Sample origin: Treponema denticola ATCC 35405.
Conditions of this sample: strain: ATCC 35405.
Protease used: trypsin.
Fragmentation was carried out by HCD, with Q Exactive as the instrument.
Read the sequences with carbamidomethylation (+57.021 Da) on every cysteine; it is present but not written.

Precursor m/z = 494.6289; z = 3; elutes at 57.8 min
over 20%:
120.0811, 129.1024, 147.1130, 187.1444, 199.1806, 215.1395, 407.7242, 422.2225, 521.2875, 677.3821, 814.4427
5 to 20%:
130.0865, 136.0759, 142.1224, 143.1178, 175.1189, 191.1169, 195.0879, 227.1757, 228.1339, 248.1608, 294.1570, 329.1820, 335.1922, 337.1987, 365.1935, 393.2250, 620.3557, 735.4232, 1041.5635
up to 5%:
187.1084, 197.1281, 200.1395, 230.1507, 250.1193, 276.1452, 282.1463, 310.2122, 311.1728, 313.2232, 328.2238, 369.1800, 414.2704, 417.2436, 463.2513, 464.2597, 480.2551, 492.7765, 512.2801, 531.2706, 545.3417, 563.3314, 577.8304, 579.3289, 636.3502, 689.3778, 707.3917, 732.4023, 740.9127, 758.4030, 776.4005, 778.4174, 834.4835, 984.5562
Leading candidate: IITIGGIHGVVSSTK
Certainty: very strong
Chemical formula: C66H116N18O20
Calculated monoisotopic mass: 1480.8613 Da
Precursor error: +2.4 ppm
Share of listed intensity explained: 78%
Bonds covered: 13 of 14
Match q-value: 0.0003
Protein match: Sec translocon accessory complex subunit YajC (yajC, Q73PW3)
Neutral mass: 1480.865 Da
Residues the ladder does not order: none
Ion assignments: y1 147.1130; y2 248.1608; y3 335.1922; y4 422.2225; y5 521.2875; y6 620.3557; y7 677.3821; y8 814.4427; y8++ 407.7242; y9++ 464.2597; y10 984.5562; y10++ 492.7765; y11 1041.5635; y12++ 577.8304; b2 227.1757; b3 328.2238; y1-H2O 129.1024; y1-NH3 130.0865; y2-H2O 230.1507; y11-H2O++ 512.2801; b3-H2O 310.2122; a2 199.1806; int. VS 187.1084; int. IT-CO 187.1444; int. HG 195.0879; int. IT-H2O 197.1281; int. IT 215.1395; int. IGG 228.1339; int. HGV 294.1570; int. TIGG 329.1820; int. GGIH 365.1935; int. HGVV 393.2250